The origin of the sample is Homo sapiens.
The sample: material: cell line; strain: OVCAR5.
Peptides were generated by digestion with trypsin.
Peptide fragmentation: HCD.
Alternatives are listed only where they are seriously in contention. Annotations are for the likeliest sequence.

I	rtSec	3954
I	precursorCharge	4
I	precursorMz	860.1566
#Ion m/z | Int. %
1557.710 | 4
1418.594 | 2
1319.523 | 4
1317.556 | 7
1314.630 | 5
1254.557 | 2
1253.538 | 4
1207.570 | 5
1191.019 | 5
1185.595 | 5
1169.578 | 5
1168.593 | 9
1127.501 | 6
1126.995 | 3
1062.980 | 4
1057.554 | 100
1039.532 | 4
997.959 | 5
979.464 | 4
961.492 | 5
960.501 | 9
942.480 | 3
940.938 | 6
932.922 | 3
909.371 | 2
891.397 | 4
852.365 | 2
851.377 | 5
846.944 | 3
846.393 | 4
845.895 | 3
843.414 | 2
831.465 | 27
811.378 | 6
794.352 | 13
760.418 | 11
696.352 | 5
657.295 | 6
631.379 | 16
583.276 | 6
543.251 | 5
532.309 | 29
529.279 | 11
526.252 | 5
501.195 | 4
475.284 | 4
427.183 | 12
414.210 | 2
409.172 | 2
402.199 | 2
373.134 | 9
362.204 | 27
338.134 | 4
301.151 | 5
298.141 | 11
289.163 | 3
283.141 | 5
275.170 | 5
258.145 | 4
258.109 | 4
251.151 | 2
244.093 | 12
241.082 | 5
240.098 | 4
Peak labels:
m/z 1057.554: y10
m/z 532.309: y5
m/z 362.204: y3
m/z 831.465: y8
m/z 631.379: y6
m/z 794.352: b6
m/z 244.093: internal EN
m/z 427.183: internal PEAE
m/z 760.418: y7
m/z 529.279: y10(2+)
m/z 298.141: internal PEA
m/z 960.501: y9
m/z 1168.593: y11-NH3
m/z 373.134: internal EEN
m/z 583.276: internal PEAEVG
m/z 940.938: b16(2+)
m/z 657.295: b5
m/z 1127.501: b19(2+) M+1
m/z 811.378: b14(2+)
m/z 301.151: internal VNS
m/z 1314.630: y12
m/z 1207.570: b10
m/z 851.377: b7
m/z 1185.595: y11
m/z 543.251: b4
m/z 997.959: b17(2+)
m/z 1191.019: b20(2+)
m/z 283.141: internal VNS-H2O
m/z 526.252: internal PEAEV
m/z 275.170: y2
m/z 891.397: b15(2+)
m/z 258.145: y2-NH3
m/z 501.195: internal QEEN
m/z 240.098: internal QE-H2O
m/z 1557.710: y14
m/z 258.109: internal QE
m/z 475.284: y4
m/z 1039.532: y10-H2O
m/z 979.464: b8
m/z 1126.995: b19(2+)
m/z 942.480: y9-H2O
m/z 414.210: b3
Potential peptides:
1. RQEENHGKLDVNSNC[Carbamidomethyl]VNEEQPEAEVGISQK, firm
Mods: carbamidomethylation on C15; Monoisotopic mass: 3436.5913 Da; Error: +1.7 ppm; Intensity explained: 85%; Bond coverage: 22 of 29; Observed mass: 3436.597 Da